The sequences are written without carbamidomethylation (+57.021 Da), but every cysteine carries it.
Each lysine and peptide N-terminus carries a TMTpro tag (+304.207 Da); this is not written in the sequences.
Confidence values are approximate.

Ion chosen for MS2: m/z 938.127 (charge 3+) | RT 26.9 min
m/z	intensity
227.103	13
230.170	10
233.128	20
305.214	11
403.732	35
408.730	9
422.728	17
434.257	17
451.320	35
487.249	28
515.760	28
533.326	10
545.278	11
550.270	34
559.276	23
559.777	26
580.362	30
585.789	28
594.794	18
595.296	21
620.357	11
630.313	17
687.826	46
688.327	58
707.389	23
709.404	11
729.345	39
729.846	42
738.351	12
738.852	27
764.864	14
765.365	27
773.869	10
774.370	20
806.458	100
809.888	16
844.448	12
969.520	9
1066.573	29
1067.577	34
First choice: EVSSHEGSAADTAAEPYPEEK
Certainty: 99%
Also possible: none
Formula: C108[13C]14H188N26[15N]4O45
Theoretical neutral mass: 2811.3696 Da
Share of listed intensity explained: 86%
Bonds covered: 19 of 20
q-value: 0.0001
Source protein: Calcium uptake protein 1, mitochondrial (Micu1, Q6P6Q9)
Measured neutral mass: 2811.359 Da
Fragment ions: {"451.32": "y1 +K", "580.36": "y2 +E", "709.40": "y3 +E", "806.46": "y4 +P", "403.73": "y4++", "969.52": "y5 +Y", "1066.57": "y6 +P", "434.26": "b1 +E", "533.33": "b2 +V", "620.36": "b3 +S", "707.39": "b4 +S", "844.45": "b5 +H", "422.73": "b5++", "487.25": "b6++ +E", "515.76": "b7++ +G", "559.28": "b8++ +S", "594.79": "b9++ +A", "630.31": "b10++ +A", "687.83": "b11++ +D", "738.35": "b12++ +T", "773.87": "b13++ +A", "550.27": "b8-H2O++", "585.79": "b9-H2O++", "729.35": "b12-H2O++", "764.86": "b13-H2O++", "227.10": "internal EP", "305.21": "intact tag", "559.78": "b8++ iso1", "595.30": "b9++ iso1", "688.33": "b11++ iso1", "729.85": "b12-H2O++ iso1", "1067.58": "y6 iso1"}

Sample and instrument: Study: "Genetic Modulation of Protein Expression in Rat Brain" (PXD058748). The sample was sourced from Rattus norvegicus. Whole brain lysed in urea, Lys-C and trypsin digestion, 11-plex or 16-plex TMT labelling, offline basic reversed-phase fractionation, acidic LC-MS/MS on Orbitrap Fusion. Sample details: material: whole brain. The proteins underwent trypsin digestion. Tandem mass spectra were obtained on Orbitrap Fusion by means of HCD fragmentation.